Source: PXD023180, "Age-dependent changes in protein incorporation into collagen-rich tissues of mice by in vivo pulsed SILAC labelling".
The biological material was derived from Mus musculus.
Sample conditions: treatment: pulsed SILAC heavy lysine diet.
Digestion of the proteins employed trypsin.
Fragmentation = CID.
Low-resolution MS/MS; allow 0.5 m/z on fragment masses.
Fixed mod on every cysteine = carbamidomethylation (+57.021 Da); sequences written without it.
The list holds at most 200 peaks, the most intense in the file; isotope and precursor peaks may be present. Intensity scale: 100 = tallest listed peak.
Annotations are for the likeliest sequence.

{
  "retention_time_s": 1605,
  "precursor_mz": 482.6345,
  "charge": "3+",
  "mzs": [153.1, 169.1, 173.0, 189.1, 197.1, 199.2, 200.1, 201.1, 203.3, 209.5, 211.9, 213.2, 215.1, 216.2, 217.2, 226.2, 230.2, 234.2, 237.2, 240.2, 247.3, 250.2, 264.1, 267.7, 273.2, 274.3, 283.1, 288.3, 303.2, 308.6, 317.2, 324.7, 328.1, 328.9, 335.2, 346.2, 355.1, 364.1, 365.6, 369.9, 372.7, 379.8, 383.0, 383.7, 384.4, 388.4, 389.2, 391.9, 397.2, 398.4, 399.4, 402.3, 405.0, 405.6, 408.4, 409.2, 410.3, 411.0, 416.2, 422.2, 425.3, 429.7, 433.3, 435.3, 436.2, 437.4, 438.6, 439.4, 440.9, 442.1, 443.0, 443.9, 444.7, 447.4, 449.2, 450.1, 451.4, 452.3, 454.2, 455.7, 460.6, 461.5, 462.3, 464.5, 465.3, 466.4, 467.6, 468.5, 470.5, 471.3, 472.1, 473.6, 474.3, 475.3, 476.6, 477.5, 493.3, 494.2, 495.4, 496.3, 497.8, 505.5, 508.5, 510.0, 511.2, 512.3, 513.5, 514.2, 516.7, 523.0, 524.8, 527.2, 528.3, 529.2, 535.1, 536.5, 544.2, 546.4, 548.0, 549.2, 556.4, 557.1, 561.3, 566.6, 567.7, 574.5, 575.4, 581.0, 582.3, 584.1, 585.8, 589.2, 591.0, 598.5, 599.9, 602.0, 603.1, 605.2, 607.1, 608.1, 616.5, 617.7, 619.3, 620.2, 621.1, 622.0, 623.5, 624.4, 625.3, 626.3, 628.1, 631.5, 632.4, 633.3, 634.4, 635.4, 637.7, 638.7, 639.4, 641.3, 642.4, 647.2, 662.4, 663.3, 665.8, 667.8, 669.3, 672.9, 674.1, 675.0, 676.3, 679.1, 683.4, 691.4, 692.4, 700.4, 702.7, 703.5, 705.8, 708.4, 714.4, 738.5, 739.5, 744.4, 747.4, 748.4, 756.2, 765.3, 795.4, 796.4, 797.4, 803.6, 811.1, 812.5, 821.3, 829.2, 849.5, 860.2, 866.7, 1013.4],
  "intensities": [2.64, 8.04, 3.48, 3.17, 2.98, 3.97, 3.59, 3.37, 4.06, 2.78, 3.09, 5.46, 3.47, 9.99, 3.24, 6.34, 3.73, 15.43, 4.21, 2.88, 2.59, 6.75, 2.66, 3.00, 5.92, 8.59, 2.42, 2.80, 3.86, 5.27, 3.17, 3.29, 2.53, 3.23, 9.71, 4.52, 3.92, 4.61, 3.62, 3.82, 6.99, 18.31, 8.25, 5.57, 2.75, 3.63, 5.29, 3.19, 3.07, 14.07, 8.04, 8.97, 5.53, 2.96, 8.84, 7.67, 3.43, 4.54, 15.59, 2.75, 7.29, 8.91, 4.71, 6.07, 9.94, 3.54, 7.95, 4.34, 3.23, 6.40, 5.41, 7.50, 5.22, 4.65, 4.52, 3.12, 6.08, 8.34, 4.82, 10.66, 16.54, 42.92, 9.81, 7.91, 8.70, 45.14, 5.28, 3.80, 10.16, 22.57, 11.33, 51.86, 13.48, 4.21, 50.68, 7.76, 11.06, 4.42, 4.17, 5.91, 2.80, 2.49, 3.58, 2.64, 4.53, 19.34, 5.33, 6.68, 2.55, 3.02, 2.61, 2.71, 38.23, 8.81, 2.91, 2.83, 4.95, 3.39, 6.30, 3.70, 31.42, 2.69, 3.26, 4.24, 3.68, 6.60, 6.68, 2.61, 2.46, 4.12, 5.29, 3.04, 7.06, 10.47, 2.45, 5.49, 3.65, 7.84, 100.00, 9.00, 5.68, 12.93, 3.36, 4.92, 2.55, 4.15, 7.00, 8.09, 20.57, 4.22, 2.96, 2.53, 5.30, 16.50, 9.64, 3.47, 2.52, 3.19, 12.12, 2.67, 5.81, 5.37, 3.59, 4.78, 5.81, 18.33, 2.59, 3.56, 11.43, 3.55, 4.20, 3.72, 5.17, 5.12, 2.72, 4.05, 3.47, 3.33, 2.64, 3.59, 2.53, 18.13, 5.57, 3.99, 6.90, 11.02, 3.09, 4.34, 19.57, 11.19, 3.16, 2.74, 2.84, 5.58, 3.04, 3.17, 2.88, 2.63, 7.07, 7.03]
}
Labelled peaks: {"153.1": "y1 +K(+6)", "512.3": "y4 +QK(+6)P", "625.3": "y5 +I", "738.5": "y6 +I", "556.4": "y9²⁺ +PEM(ox)", "607.1": "y10²⁺ +T", "674.1": "y11²⁺ +K(+6)", "234.2": "b2 +VK(+6)", "335.2": "b3 +T", "561.3": "b5 +PE", "708.4": "b6 +M(ox)", "216.2": "b2-H2O", "402.3": "b7-H2O²⁺", "476.6": "precursor-H2O³⁺", "513.5": "y4 iso1", "626.3": "y5 iso1", "739.5": "y6 iso1"}
Call: VK(+6)TPEM(ox)IIQK(+6)PK(+6) (0.55); alternatively VK(+6)TP(ox)EMIIQK(+6)PK(+6) (0.45)
Too few site-determining ions to place the modification firmly.
Protein match: AHNAK nucleoprotein (Ahnak, E9Q616)
Protein positions: 494-505
Taxon: Mus musculus